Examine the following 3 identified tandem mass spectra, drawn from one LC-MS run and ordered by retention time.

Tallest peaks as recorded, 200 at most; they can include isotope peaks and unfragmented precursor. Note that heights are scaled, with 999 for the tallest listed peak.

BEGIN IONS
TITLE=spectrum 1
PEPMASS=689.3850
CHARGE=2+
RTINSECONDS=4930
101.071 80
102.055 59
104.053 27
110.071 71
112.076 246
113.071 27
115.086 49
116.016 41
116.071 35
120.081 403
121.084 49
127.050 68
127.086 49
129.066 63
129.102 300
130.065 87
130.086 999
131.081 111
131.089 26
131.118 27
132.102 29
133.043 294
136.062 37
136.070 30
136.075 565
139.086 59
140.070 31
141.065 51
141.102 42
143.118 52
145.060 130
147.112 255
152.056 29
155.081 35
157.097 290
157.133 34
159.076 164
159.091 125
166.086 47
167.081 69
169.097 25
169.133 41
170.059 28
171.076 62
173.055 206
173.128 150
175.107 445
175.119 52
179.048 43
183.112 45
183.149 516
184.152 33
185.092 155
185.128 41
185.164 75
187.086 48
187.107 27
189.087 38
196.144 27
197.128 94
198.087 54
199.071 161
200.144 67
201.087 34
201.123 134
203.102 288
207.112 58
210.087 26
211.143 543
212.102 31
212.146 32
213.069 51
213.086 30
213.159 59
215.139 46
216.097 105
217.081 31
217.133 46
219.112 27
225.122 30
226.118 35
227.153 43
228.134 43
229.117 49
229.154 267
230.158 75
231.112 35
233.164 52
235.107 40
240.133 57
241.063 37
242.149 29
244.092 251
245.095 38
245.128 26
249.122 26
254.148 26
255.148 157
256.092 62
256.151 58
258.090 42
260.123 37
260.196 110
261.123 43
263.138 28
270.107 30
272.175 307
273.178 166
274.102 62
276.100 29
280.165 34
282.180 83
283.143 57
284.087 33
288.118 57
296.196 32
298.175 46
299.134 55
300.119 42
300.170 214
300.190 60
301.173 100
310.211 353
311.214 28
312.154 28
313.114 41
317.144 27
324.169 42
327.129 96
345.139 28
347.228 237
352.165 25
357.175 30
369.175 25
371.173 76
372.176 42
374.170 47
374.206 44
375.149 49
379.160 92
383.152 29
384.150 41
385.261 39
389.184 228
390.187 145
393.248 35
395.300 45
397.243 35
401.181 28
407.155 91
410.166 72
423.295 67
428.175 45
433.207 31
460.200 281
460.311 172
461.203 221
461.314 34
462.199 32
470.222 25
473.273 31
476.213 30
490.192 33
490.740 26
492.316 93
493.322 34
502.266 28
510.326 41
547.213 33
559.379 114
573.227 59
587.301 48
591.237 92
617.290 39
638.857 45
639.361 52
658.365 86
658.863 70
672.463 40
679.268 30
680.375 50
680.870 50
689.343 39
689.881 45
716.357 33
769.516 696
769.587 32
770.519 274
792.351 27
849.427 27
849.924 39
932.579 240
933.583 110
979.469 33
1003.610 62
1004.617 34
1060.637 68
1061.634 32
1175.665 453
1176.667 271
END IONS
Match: TTN[Deamidated]GAYPIVISLK - firm, 98%
Precursor mass error: +0.2 ppm; Protein: GCC2 and GCC3 family protein (Bma-clec-78, A0A4E9EU22); Residues the ladder does not order: none
Ions assigned: 129.102 -> y1-H2O, 130.086 -> y1-NH3, 131.089 -> y1-NH3 13C, 136.075 -> imm Y, 147.112 -> y1, 175.107 -> a2, 185.092 -> b2-H2O, 203.102 -> b2, 244.092 -> int N[Deamidated]GA, 245.095 -> int N[Deamidated]GA 13C, 256.092 -> int TN[Deamidated]G-H2O, 260.196 -> y2, 274.102 -> int TN[Deamidated]G, 282.180 -> int VIS-H2O, 300.119 -> b3-H2O, 300.190 -> int VIS, 310.211 -> int PIV, 311.214 -> int PIV 13C, 345.139 -> int TN[Deamidated]GA, 347.228 -> y3, 374.206 -> int YPI, 375.149 -> b4, 385.261 -> y7++, 389.184 -> int GAYP, 407.155 -> int N[Deamidated]GAY, 423.295 -> int PIVI, 428.175 -> b5-H2O, 460.311 -> y4, 461.314 -> y4 13C, 473.273 -> int YPIV, 510.326 -> int PIVIS, 559.379 -> y5, 591.237 -> b6-H2O, 638.857 -> y12++, 639.361 -> y12++ 13C, 672.463 -> y6, 680.375 -> parent-H2O++, 769.516 -> y7, 770.519 -> y7 13C, 932.579 -> y8, 933.583 -> y8 13C, 1003.610 -> y9, 1004.617 -> y9 13C, 1060.637 -> y10, 1061.634 -> y10 13C, 1175.665 -> y11, 1176.667 -> y11 13C

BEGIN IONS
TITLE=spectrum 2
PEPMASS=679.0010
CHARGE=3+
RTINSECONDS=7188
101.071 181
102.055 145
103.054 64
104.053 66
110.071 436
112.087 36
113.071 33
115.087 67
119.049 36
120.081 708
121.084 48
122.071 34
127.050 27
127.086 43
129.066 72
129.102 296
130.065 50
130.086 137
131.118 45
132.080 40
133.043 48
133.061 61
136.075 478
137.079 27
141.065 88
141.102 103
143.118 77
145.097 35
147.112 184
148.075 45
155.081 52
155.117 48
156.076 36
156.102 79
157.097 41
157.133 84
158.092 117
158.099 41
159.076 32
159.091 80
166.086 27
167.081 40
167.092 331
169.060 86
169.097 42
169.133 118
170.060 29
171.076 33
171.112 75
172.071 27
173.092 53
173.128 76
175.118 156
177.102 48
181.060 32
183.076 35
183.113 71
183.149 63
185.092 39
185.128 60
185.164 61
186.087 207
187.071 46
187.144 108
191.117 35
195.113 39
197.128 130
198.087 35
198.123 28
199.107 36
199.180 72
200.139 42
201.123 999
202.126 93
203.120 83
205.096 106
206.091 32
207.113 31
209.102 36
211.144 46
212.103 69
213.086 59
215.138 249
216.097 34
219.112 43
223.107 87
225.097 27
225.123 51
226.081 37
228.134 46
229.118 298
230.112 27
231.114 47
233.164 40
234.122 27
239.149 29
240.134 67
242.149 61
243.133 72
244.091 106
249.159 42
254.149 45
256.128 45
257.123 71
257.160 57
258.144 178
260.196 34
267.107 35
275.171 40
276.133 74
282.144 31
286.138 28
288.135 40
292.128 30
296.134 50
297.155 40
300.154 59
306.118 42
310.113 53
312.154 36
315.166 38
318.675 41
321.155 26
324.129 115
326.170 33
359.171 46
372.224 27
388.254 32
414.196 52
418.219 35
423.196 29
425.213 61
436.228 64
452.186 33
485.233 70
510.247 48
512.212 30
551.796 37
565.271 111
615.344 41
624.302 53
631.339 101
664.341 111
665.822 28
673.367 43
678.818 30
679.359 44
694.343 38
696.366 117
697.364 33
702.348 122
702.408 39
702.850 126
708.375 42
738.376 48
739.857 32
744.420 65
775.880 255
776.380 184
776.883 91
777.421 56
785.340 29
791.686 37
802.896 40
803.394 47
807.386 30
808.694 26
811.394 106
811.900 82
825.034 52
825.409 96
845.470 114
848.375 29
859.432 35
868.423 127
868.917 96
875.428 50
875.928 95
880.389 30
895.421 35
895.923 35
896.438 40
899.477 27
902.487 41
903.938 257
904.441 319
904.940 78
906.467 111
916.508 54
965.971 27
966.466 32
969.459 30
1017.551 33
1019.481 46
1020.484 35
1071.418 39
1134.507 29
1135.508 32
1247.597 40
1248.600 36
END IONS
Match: DIANAFGVLDH[Carbamidomethyl]ETGISYR - good, 90%
Precursor mass error: +0.2 ppm; Residues the ladder does not order: D1-I2, G7-V8, T13-I15, S16-Y17
Ions assigned: 102.055 -> imm E, 110.071 -> imm H, 112.087 -> imm R-NH3, 120.081 -> imm F, 121.084 -> imm F 13C, 136.075 -> imm Y, 137.079 -> imm Y 13C, 158.092 -> y1-NH3, 175.118 -> y1, 201.123 -> a2, 202.126 -> a2 13C, 229.118 -> b2, 240.134 -> int GIS-H2O, 257.123 -> int ANA, 258.144 -> int GIS, 276.133 -> int AFG, 282.144 -> b3-H2O, 300.154 -> b3, 321.155 -> y2-NH3, 414.196 -> b4, 423.196 -> int LDH[Carbamidomethyl], 425.213 -> y3, 485.233 -> b5, 510.247 -> y8++, 624.302 -> y10++, 696.366 -> y6, 697.364 -> y6 13C, 702.348 -> y12++, 702.850 -> y12++ 13C, 775.880 -> y13++, 776.380 -> y13++ 13C, 776.883 -> y13++ 13C2, 811.394 -> y14++, 811.900 -> y14++ 13C, 825.409 -> y7, 868.423 -> y15++, 868.917 -> y15++ 13C, 895.421 -> y16-NH3++, 895.923 -> y16-NH3++ 13C, 903.938 -> y16++, 904.441 -> y16++ 13C, 904.940 -> y16++ 13C2, 1019.481 -> y8, 1020.484 -> y8 13C, 1134.507 -> y9, 1135.508 -> y9 13C, 1247.597 -> y10, 1248.600 -> y10 13C

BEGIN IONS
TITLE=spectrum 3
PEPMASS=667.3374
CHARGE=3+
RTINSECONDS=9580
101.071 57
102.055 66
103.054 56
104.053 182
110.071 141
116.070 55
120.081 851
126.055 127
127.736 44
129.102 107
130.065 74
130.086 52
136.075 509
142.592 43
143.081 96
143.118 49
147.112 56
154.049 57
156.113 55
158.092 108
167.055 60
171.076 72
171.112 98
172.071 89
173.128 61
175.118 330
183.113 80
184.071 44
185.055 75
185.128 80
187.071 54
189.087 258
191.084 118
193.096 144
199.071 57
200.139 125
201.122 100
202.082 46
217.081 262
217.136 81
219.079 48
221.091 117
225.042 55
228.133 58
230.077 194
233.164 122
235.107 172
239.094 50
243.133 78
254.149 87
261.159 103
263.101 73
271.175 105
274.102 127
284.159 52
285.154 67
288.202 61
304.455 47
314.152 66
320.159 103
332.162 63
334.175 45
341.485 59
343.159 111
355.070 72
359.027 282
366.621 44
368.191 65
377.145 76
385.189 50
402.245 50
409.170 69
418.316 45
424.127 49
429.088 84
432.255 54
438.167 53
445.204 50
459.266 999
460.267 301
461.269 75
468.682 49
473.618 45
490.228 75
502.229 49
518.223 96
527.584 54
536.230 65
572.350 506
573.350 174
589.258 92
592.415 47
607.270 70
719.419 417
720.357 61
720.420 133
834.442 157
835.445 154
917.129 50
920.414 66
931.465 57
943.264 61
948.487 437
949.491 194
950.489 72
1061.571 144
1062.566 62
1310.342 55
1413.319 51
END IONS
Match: SEGYVALSMINDFIGNIR picked at isotope +1 - firm, 99%
Residues the ladder does not order: S1-E2, Y4-V5, S8-M9
Ions assigned: 102.055 -> imm E, 104.053 -> imm M, 120.081 -> imm F, 136.075 -> imm Y, 143.118 -> int VA-CO, 158.092 -> y1-NH3, 171.112 -> int VA, 172.071 -> int GN, 173.128 -> int LS-CO, 175.118 -> y1, 183.113 -> int LS-H2O, 185.128 -> int AL, 187.071 -> int EG, 189.087 -> a2, 191.084 -> int SM-CO, 193.096 -> int GY-CO, 199.071 -> b2-H2O, 200.139 -> int IN-CO, 201.122 -> int LS, 202.082 -> int ND-CO, 217.081 -> b2, 219.079 -> int SM, 221.091 -> int GY, 228.133 -> int IN, 230.077 -> int ND, 233.164 -> int FI-CO, 235.107 -> int DF-CO, 261.159 -> int FI, 263.101 -> int DF, 271.175 -> y2-NH3, 274.102 -> b3, 285.154 -> int IGN, 288.202 -> y2, 314.152 -> int LSM-H2O, 320.159 -> int GYV, 332.162 -> int LSM, 334.175 -> int YVA, 343.159 -> int IND, 377.145 -> int NDF, 402.245 -> y3, 459.266 -> y4, 460.267 -> y4 13C, 461.269 -> y4 13C2, 490.228 -> int INDF, 518.223 -> b5-H2O, 536.230 -> b5, 572.350 -> y5, 573.350 -> y5 13C, 589.258 -> b6-H2O, 607.270 -> b6, 719.419 -> y6, 720.357 -> b7, 720.420 -> y6 13C, 834.442 -> y7, 835.445 -> y7 13C, 920.414 -> b9-H2O, 931.465 -> y8-NH3, 948.487 -> y8, 949.491 -> y8 13C, 950.489 -> y8 13C2, 1061.571 -> y9, 1062.566 -> y9 13C

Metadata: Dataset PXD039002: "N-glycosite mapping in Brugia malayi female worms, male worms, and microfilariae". Taxonomy: Brugia malayi. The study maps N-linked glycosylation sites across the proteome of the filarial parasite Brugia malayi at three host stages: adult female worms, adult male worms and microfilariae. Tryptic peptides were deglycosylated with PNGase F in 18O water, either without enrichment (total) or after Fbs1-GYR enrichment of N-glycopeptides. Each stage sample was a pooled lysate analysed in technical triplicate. The sample: material: microfilariae; time: microfilariae; treatment: PNGase F deglycosylation in 18O water; extract: total tryptic peptides (no enrichment). Digest: trypsin. Fragmentation was carried out by HCD, with Q Exactive as the instrument.